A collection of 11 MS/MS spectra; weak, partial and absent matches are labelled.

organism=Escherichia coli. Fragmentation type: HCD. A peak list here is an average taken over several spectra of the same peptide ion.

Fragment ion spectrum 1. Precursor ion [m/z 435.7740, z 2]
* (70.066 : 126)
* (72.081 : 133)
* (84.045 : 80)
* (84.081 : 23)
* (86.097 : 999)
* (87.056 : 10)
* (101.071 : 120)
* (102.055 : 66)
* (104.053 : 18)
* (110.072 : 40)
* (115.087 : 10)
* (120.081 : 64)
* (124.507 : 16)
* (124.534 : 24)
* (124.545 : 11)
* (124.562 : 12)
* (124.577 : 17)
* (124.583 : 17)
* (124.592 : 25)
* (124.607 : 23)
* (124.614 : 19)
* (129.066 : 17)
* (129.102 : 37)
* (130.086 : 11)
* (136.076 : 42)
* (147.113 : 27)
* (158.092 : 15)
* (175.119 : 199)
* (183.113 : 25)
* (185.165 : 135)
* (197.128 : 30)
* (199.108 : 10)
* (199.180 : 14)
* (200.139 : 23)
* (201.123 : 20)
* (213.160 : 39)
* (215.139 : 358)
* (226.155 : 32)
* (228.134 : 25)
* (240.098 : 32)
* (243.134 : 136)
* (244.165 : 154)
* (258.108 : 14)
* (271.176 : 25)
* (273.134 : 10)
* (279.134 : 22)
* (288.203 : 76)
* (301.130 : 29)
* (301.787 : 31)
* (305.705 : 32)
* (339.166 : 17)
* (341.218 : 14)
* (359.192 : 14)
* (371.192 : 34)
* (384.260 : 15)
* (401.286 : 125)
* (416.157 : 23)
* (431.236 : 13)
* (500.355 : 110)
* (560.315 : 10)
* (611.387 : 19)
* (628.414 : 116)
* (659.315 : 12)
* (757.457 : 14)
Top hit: LEQVLIR, probability 99%
Calculated mass: 869.5335 Da; Matched intensity: 73%; Cleavages seen: 6 of 6; Residues the ladder does not order: none
Annotated peaks: y1 = 175.119, y2 = 288.203, y3 = 401.286, y4 = 500.355, y5 = 628.414, y6 = 757.457, b2 = 243.134, b3 = 371.192, y1-NH3 = 158.092, y2-NH3 = 271.176, y3-NH3 = 384.260, y5-NH3 = 611.387, a2 = 215.139, VL-CO internal = 185.165, QV-CO internal = 200.139, VL internal = 213.160, QV internal = 228.134, EQ-H2O internal = 240.098, EQ internal = 258.108, QVL internal = 341.218, immonium V = 72.081, immonium E-H2O = 84.045, immonium L/I = 86.097, immonium Q = 101.071, immonium E = 102.055

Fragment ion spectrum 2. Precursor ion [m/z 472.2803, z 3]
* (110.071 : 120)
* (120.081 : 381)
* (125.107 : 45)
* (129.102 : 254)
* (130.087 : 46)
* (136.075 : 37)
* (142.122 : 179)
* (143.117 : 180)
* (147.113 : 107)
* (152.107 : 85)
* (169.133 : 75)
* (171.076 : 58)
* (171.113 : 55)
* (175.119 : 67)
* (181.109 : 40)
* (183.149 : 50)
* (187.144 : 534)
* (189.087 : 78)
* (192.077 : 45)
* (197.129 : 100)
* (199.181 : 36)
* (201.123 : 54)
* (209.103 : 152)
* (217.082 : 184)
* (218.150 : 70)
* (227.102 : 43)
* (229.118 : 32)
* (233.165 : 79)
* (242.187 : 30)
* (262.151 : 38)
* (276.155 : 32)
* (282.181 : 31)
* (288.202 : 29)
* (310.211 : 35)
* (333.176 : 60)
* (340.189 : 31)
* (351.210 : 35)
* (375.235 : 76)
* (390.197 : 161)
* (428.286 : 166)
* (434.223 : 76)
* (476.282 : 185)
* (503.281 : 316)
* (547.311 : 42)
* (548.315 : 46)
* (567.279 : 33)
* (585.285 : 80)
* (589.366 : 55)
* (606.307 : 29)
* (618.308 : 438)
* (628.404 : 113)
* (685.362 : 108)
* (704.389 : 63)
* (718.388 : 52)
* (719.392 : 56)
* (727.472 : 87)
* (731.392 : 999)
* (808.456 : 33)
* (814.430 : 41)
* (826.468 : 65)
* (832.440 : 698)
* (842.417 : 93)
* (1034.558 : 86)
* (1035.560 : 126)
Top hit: KIPLGTTDITLSR, probability 90%
Calculated mass: 1413.8191 Da; Matched intensity: 9%; Cleavages seen: 7 of 12; Residues the ladder does not order: K1-I2, P3-T7
Annotated peaks: y1 = 175.119, y2 = 262.151, y3 = 375.235, y4 = 476.282, y5 = 589.366, y6 = 704.389, b2 = 242.187, b8 = 826.468, b4-NH3²⁺ = 218.150, b8-H2O = 808.456

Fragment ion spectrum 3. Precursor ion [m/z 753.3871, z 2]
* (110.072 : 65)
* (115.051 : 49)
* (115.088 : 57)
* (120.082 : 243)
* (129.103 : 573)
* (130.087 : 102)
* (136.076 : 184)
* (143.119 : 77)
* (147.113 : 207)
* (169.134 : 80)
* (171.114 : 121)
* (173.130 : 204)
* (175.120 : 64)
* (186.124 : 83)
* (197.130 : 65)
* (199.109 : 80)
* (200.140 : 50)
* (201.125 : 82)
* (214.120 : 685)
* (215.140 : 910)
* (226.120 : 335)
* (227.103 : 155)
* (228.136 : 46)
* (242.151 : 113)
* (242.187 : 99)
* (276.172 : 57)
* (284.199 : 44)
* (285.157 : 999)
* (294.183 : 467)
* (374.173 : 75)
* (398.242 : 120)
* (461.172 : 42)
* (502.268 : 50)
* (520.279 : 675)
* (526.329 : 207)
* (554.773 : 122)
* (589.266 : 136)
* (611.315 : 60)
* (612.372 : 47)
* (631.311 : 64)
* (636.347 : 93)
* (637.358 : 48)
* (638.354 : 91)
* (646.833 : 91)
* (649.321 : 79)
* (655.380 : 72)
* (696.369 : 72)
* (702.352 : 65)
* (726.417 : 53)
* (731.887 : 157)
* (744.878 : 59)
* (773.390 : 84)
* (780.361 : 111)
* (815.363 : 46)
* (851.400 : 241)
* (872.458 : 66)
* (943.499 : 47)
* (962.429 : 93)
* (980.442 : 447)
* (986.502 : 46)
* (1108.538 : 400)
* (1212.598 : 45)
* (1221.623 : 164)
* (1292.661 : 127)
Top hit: [+43.0058]-AVALKEAMEPEFK, probability 99%
Calculated mass: 1504.7596 Da; Matched intensity: 70%; Cleavages seen: 11 of 12; Residues the ladder does not order: P10-E11
Annotated peaks: y1 = 147.113, y2 = 294.183, y4 = 520.279, y5 = 649.321, y6 = 780.361, y7 = 851.400, y8 = 980.442, y9 = 1108.538, y9²⁺ = 554.773, y10 = 1221.623, y10²⁺ = 611.315, y11 = 1292.661, y11²⁺ = 646.833, y12²⁺ = 696.369, b1 = 115.051, b2 = 214.120, b3 = 285.157, b4 = 398.242, b6 = 655.380, b7 = 726.417, b9 = 986.502, b11 = 1212.598, y1-H2O = 129.103, y1-NH3 = 130.087, y2-H2O = 276.172, y4-H2O = 502.268, y5-H2O = 631.311, y8-H2O = 962.429, b6-NH3 = 638.354, a2 = 186.124, precursor-NH3²⁺ = 744.878, VA-CO internal = 143.119, VA internal = 171.114, EP-CO internal = 199.109, EP internal = 227.103, LK internal = 242.187, VAL internal = 284.199, PEF internal = 374.173, EAME internal = 461.172, immonium F = 120.082

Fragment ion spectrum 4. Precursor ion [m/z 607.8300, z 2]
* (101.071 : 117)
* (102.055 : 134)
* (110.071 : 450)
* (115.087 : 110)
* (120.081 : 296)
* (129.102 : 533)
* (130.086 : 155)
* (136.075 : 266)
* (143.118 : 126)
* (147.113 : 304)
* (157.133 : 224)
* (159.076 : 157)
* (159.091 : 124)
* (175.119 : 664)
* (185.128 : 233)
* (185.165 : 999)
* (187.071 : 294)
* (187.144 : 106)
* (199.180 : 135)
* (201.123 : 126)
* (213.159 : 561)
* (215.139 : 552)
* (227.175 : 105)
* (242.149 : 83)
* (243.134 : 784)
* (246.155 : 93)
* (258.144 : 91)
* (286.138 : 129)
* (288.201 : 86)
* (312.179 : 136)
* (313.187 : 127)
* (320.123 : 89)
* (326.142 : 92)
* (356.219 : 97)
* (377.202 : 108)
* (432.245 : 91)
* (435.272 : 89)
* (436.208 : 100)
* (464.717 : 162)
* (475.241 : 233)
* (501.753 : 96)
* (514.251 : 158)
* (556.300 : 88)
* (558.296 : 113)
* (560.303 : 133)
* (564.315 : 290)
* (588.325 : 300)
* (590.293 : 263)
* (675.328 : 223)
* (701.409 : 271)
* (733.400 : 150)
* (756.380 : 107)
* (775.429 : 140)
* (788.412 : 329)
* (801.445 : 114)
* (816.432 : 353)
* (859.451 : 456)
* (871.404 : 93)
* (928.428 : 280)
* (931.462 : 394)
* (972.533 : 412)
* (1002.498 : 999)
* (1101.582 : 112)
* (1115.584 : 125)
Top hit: VLADDILYHR, probability 99%
Calculated mass: 1213.6455 Da; Matched intensity: 40%; Cleavages seen: 9 of 9; Residues the ladder does not order: none
Annotated peaks: y1 = 175.119, y2 = 312.179, y3 = 475.241, y4 = 588.325, y5 = 701.409, y6 = 816.432, y7 = 931.462, y8 = 1002.498, y8²⁺ = 501.753, y9 = 1115.584, y9²⁺ = 558.296, b2 = 213.159, b5 = 514.251, a2 = 185.165, immonium H = 110.071, immonium Y = 136.075

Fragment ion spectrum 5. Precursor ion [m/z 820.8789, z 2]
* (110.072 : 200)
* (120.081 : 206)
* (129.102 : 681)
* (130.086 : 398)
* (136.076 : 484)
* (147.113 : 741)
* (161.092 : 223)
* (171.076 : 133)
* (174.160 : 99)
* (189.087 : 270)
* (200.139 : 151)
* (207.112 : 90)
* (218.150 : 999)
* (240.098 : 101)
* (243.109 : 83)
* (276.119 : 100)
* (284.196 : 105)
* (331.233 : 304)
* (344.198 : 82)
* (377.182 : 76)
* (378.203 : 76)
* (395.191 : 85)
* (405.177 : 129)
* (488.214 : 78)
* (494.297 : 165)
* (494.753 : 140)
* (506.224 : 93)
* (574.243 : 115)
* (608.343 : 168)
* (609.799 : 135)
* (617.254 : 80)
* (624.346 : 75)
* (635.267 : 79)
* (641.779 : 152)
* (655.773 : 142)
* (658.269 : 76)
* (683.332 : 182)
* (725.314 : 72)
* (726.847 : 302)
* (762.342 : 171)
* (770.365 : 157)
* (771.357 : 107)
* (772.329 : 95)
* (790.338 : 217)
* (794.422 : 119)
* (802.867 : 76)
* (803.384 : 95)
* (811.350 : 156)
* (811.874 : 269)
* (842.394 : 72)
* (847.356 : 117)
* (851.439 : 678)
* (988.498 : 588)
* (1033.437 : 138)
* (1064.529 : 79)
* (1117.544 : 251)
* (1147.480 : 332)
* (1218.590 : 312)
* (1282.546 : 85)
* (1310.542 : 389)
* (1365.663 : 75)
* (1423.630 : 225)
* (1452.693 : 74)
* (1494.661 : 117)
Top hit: STGEAMELM[+15.9949]EQLASK, probability 50%; STGEAM[+15.9949]ELMEQLASK, probability 5%
Positional isomers that this scan does not fully resolve.
Annotated peaks (top candidate): y1 = 147.113, y9 = 1064.529, y13 = 1452.693, y13²⁺ = 726.847, b2 = 189.087, b14 = 1494.661, y1-H2O = 129.102, y1-NH3 = 130.086, b2-H2O = 171.076, a2 = 161.092, precursor-H2O²⁺ = 811.874

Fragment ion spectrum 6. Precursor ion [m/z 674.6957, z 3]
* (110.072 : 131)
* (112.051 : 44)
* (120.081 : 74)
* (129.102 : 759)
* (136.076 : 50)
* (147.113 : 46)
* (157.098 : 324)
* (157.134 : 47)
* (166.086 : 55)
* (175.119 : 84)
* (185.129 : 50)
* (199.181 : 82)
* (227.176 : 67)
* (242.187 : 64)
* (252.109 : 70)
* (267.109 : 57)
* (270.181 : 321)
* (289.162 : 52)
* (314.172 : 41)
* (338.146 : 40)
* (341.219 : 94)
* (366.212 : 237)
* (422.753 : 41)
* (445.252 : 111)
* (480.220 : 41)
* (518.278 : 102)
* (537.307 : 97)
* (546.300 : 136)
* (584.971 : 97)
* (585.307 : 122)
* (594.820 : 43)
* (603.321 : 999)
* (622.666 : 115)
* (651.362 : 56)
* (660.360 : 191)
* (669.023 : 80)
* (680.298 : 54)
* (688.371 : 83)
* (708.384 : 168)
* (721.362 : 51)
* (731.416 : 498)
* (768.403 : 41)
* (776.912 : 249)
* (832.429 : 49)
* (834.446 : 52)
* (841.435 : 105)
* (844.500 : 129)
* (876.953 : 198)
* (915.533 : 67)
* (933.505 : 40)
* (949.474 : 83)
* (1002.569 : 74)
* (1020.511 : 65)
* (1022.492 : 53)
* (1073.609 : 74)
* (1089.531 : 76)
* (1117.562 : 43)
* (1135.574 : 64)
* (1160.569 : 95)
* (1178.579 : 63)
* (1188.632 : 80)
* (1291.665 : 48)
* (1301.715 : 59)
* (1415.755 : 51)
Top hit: [+43.0058]-LLAEHNLDASAIKGTGVGGR, probability 99%
Calculated mass: 2021.0654 Da; Matched intensity: 86%; Cleavages seen: 17 of 19; Residues the ladder does not order: G16-V17
Annotated peaks: y1 = 175.119, y3 = 289.162, y5 = 445.252, y6 = 546.300, y7 = 603.321, y8 = 731.416, y8²⁺ = 366.212, y9 = 844.500, y9²⁺ = 422.753, y10 = 915.533, y11 = 1002.569, y12 = 1073.609, y12²⁺ = 537.307, y13 = 1188.632, y13²⁺ = 594.820, y14 = 1301.715, y14²⁺ = 651.362, y15 = 1415.755, y15²⁺ = 708.384, y16²⁺ = 776.912, y17²⁺ = 841.435, y18²⁺ = 876.953, y18³⁺ = 584.971, y19³⁺ = 622.666, b1 = 157.098, b2 = 270.181, b3 = 341.219, b6 = 721.362, b7 = 834.446, b8 = 949.474, b9 = 1020.511, b11 = 1178.579, b12 = 1291.665, y7-H2O = 585.307, y16-NH3²⁺ = 768.403, y17-H2O²⁺ = 832.429, b10-H2O = 1089.531, b11-H2O = 1160.569, a1 = 129.102, a2 = 242.187, precursor-NH3³⁺ = 669.023, LA-CO internal = 157.134, LA internal = 185.129, HN internal = 252.109, EH internal = 267.109, LAE internal = 314.172, AEH internal = 338.146, HNLD internal = 480.220, immonium H = 110.072

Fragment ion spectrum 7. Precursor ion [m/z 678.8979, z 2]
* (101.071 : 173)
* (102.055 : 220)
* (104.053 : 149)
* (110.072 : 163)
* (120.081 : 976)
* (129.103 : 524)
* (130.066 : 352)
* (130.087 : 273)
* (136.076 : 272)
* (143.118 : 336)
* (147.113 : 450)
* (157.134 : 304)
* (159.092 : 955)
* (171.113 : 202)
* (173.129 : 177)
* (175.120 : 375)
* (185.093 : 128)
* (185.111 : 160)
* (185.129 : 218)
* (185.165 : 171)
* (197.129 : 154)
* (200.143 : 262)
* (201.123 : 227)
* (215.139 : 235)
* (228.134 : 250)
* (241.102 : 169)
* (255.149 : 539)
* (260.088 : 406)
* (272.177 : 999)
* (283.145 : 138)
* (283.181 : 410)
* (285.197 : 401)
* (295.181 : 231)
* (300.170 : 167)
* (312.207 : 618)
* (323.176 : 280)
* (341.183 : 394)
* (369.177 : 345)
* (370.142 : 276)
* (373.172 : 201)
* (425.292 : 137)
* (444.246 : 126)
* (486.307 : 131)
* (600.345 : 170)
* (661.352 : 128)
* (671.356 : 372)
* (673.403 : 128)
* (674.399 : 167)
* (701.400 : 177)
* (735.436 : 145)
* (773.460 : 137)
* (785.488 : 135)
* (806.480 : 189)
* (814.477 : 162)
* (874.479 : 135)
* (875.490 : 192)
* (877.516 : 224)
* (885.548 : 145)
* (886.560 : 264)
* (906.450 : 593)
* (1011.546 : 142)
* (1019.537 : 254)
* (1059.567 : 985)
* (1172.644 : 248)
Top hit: SGDLVLVWLQVK, probability 90%
Calculated mass: 1355.7813 Da; Matched intensity: 17%; Cleavages seen: 5 of 11; Residues the ladder does not order: S1-D3, L6-V7, W8-V11
Annotated peaks: y1 = 147.113, y5 = 673.403, y7 = 885.548, b3 = 260.088, b4 = 373.172, y1-H2O = 129.103, y1-NH3 = 130.087, immonium Q = 101.071, immonium W = 159.092

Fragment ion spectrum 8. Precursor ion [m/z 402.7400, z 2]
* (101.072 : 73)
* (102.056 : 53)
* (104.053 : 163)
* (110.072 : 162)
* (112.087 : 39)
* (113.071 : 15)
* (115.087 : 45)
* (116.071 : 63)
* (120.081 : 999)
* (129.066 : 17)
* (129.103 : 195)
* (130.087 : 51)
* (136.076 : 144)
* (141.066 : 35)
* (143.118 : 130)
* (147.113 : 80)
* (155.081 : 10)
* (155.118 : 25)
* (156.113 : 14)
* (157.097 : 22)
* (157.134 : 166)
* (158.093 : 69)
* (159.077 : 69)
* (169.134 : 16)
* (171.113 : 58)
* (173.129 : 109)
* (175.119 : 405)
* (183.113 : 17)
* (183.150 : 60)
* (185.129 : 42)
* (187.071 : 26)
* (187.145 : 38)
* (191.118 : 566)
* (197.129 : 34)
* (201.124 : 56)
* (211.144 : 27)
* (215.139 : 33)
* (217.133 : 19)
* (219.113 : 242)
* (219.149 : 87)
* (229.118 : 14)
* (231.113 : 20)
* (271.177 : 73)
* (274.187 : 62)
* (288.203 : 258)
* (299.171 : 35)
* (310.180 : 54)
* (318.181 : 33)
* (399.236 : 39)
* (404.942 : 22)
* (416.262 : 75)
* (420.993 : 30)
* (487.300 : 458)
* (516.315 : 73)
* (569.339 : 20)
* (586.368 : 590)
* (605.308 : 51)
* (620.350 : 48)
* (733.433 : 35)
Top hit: AFVAQLR, probability 99%
Calculated mass: 803.4654 Da; Matched intensity: 65%; Cleavages seen: 6 of 6; Residues the ladder does not order: none
Annotated peaks: y1 = 175.119, y2 = 288.203, y3 = 416.262, y4 = 487.300, y5 = 586.368, y6 = 733.433, b2 = 219.113, b3 = 318.181, y1-NH3 = 158.093, y2-NH3 = 271.177, y3-NH3 = 399.236, y5-NH3 = 569.339, a2 = 191.118, VA-CO internal = 143.118, VA internal = 171.113, VAQ internal = 299.171, immonium Q = 101.072, immonium R-NH3 = 112.087, immonium F = 120.081

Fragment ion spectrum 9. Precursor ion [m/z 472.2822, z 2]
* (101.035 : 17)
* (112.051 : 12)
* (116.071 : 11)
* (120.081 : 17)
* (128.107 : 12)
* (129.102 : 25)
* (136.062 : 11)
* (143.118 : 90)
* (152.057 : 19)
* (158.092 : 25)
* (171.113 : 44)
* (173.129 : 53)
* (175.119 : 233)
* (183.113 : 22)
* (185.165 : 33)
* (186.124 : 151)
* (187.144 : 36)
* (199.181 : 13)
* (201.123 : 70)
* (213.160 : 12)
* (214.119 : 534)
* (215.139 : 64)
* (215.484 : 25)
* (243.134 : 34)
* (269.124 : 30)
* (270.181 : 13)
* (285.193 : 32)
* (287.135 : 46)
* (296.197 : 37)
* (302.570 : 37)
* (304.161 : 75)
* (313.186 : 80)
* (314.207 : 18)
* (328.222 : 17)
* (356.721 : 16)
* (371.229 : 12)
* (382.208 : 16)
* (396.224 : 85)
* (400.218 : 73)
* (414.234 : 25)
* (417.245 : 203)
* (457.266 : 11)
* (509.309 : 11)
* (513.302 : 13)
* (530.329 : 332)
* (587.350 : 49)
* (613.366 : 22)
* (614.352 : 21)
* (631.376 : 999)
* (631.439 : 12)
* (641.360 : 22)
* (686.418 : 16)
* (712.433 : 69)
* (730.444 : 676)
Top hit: [+43.0058]-GIVTLLER, probability 99%
Calculated mass: 942.5498 Da; Matched intensity: 89%; Cleavages seen: 7 of 7; Residues the ladder does not order: none
Annotated peaks: y1 = 175.119, y2 = 304.161, y3 = 417.245, y4 = 530.329, y5 = 631.376, y6 = 730.444, b1 = 101.035, b2 = 214.119, b3 = 313.186, b4 = 414.234, y1-NH3 = 158.092, y2-NH3 = 287.135, y3-NH3 = 400.218, y4-NH3 = 513.302, y5-H2O = 613.366, y5-NH3 = 614.352, y6-H2O = 712.433, y6-H2O²⁺ = 356.721, b4-H2O = 396.224, b5-H2O = 509.309, a2 = 186.124, a3 = 285.193, VT-CO internal = 173.129, VT-H2O internal = 183.113, IV-CO internal = 185.165, TL-CO internal = 187.144, VT internal = 201.123, IV internal = 213.160, TL internal = 215.139, LE internal = 243.134, IVT-H2O internal = 296.197, IVT internal = 314.207, TLL internal = 328.222, TLLE internal = 457.266

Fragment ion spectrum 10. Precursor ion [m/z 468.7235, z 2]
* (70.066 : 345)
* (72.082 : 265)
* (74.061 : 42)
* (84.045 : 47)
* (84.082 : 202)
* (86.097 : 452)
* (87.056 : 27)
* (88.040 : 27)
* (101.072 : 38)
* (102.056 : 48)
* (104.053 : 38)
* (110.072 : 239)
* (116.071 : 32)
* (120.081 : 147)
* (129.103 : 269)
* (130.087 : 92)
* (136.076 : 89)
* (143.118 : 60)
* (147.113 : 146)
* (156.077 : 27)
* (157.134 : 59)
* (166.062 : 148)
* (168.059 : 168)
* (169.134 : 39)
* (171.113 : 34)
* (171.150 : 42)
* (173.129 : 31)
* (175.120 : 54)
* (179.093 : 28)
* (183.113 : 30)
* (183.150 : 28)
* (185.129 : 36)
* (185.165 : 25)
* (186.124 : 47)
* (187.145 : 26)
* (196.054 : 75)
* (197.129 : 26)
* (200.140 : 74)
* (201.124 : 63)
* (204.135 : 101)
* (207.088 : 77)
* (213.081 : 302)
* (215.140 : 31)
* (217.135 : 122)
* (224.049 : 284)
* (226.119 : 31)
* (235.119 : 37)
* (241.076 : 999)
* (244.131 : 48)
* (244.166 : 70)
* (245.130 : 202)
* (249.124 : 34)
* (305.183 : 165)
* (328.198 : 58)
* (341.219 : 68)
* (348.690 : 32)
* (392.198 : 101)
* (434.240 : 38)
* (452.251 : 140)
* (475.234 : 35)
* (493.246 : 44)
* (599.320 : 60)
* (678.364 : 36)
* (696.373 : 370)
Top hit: CHPFFTGK, probability 99%
Calculated mass: 935.4324 Da; Matched intensity: 60%; Cleavages seen: 6 of 7; Residues the ladder does not order: C1-H2
Annotated peaks: y1 = 147.113, y2 = 204.135, y3 = 305.183, y4 = 452.251, y5 = 599.320, y6 = 696.373, y6²⁺ = 348.690, b2 = 241.076, y1-H2O = 129.103, y1-NH3 = 130.087, y2-H2O = 186.124, y4-H2O = 434.240, y6-H2O = 678.364, a2 = 213.081, PF-CO internal = 217.135, HP internal = 235.119, PF internal = 245.130, FT internal = 249.124, PFF internal = 392.198, PFFT internal = 493.246, immonium P = 70.066, immonium T = 74.061, immonium K-NH3 = 84.082, immonium H = 110.072, immonium F = 120.081

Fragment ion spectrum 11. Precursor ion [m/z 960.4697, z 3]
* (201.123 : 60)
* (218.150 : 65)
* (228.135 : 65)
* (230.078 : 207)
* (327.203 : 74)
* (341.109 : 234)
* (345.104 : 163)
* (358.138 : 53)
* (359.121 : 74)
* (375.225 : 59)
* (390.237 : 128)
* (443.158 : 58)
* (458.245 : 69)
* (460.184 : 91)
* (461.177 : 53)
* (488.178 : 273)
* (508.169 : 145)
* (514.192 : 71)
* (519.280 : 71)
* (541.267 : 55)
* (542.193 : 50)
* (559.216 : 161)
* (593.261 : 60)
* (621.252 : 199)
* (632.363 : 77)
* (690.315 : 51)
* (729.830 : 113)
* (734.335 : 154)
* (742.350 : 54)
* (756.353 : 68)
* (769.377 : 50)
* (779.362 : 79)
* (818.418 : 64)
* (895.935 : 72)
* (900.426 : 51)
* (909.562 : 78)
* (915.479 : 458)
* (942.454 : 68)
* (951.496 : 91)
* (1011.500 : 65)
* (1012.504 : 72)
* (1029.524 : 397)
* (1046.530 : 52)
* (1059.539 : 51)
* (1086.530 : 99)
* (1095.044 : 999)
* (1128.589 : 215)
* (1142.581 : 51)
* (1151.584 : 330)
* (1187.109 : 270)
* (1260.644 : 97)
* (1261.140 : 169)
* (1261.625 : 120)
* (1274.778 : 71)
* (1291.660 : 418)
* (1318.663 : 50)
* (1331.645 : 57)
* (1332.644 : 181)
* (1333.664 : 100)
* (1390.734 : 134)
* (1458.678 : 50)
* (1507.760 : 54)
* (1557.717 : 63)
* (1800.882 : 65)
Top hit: NDDYLILDAVNNQ[+0.9840]VYVNPTNEVIDK, probability 40%; NDDYLILDAVN[+0.9840]NQVYVNPTNEVIDK, probability 35%; NDDYLILDAVNN[+0.9840]QVYVNPTNEVIDK, probability 25%
Positional isomers that this scan does not fully resolve.
Annotated peaks (top candidate): y3 = 375.225, y8 = 915.479, y8²⁺ = 458.245, y9 = 1029.524, y10 = 1128.589, y11 = 1291.660, y12 = 1390.734, b2 = 230.078, b3 = 345.104, b4 = 508.169, b5 = 621.252, b6 = 734.335, y9-NH3 = 1012.504, a5 = 593.261, NNQ[+0.9840] internal = 358.138, YLI internal = 390.237, PTNEV internal = 541.267